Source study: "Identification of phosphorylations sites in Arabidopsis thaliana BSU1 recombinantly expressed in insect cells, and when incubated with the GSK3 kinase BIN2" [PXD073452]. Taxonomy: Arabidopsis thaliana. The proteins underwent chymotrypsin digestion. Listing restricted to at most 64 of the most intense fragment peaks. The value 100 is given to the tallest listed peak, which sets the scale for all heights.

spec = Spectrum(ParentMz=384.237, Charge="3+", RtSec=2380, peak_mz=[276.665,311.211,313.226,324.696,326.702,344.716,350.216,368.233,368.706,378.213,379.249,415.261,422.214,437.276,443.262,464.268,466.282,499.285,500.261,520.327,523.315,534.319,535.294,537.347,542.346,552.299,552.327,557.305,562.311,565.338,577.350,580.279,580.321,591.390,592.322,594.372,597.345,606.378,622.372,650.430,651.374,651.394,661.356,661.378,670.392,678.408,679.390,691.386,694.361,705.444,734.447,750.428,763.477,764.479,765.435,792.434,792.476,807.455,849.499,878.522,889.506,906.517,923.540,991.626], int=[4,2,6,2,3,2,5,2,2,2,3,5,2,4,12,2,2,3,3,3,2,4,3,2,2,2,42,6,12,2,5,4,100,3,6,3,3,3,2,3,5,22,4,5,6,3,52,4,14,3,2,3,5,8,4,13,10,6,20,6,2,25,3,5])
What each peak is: b5 (443.26), b6 (580.32), b7 (679.39), b8 (792.48), b9 (849.50), b10 (906.52), b6-H2O (562.31), b7-H2O (661.38), a6 (552.33), a7 (651.39), a8 (764.48), a10 (878.52), internal SKLH (466.28)
First choice: GGSKLHVIGGIL (0.98)
Monoisotopic mass: 1149.6870 Da
Bonds covered: 6 of 11
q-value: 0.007